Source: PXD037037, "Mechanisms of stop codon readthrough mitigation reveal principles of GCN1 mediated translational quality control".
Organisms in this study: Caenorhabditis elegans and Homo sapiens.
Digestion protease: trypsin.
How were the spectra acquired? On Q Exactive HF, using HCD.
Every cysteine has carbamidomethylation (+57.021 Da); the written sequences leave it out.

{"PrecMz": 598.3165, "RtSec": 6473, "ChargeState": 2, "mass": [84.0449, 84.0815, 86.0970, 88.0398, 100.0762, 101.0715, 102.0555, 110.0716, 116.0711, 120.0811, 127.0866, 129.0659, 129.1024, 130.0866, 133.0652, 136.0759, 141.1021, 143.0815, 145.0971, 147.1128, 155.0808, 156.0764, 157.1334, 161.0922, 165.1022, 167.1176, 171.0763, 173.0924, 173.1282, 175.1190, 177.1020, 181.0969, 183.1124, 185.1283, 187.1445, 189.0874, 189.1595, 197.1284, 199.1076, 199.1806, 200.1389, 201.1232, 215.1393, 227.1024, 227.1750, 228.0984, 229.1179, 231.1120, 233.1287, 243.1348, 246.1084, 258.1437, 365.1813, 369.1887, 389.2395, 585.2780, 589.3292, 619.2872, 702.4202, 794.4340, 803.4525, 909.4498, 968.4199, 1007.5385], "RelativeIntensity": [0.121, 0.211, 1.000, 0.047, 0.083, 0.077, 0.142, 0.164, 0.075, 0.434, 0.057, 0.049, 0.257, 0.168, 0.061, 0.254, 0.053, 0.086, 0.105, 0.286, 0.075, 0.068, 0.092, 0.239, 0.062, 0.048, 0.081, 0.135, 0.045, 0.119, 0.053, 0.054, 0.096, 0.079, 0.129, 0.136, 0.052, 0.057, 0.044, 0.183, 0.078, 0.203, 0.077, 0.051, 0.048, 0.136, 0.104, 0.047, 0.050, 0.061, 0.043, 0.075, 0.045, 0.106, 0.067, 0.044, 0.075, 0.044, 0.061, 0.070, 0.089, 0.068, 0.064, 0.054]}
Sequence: TSGFTLAELEK 0.99
Precursor mass error: +4.4 ppm | Intensity explained: 48% | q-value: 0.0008 | Organism: Caenorhabditis elegans
Marked peaks:
| m/z | ion |
|---|---|
| 147.1128 | y1 +K |
| 389.2395 | y3 +LE |
| 803.4525 | y7 |
| 1007.5385 | y9 +GF |
| 189.0874 | b2 +TS |
| 246.1084 | b3 +G |
| 129.1024 | y1-H2O |
| 130.0866 | y1-NH3 |
| 258.1437 | y2-H2O |
| 171.0763 | b2-H2O |
| 228.0984 | b3-H2O |
| 161.0922 | a2 |
| 84.0449 | imm E-H2O |
| 84.0815 | imm K-NH3 |
| 86.0970 | imm L/I |
| 102.0555 | imm E |
| 120.0811 | imm F |